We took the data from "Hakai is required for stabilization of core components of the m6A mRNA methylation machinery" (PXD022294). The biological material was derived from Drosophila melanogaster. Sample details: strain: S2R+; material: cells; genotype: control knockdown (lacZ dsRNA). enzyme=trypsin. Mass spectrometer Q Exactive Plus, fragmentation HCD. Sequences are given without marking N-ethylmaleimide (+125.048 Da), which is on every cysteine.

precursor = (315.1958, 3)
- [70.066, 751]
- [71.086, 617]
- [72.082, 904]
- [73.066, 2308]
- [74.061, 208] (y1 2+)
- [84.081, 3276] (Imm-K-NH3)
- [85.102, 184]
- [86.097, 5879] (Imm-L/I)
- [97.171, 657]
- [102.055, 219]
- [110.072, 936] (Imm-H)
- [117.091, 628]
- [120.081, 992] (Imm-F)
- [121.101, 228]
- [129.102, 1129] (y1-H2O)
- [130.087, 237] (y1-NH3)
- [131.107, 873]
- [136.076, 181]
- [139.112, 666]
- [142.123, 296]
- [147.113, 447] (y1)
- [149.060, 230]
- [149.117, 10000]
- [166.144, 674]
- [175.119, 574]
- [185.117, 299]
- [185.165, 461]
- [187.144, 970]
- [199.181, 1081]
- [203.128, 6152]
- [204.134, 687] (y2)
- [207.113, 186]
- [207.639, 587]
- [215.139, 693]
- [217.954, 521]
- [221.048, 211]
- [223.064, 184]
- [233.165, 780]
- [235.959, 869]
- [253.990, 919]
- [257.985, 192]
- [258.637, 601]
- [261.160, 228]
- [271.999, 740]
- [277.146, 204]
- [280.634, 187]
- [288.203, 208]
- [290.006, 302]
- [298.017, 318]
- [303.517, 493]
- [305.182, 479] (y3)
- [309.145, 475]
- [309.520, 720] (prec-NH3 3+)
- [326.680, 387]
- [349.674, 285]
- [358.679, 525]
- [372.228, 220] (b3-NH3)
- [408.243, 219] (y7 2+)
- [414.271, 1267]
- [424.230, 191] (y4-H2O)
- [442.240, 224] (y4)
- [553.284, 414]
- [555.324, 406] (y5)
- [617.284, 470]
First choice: KFIIHTGK 99%
Formula: C45H74N12O10; Theoretical neutral mass: 942.5651 Da; Precursor mass error: +0.5 ppm; Cleavages seen: 6 of 7; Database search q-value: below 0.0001; Protein match: Protein flightless-1 (fliI, Q24020); Location: 1018-1025; Protein's organism: Drosophila melanogaster; Neutral mass: 942.566 Da